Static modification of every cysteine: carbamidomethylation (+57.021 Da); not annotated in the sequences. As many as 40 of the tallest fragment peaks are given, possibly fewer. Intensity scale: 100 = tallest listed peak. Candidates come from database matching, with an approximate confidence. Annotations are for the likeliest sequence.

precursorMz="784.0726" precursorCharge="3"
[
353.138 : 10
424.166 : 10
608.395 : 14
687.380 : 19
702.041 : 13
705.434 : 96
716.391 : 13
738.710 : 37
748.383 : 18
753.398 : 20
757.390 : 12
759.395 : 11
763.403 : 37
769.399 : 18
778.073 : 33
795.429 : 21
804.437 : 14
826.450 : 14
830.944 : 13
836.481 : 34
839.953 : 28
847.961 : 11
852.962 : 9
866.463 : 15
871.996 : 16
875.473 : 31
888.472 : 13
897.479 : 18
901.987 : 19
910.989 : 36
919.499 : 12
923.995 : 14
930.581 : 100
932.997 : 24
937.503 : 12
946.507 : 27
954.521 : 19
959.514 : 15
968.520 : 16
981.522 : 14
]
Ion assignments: no assignments
Candidate: no peptide assigned

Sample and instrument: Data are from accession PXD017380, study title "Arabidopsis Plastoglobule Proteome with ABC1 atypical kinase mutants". This sample is of Arabidopsis thaliana origin. Conditions of this sample: strain: Col-0; time: 2.5 weeks growth; medium: soil, 16 hour photoperiod. Digestion of the proteins employed trypsin. The mass spectrometer used for acquisition was Q Exactive.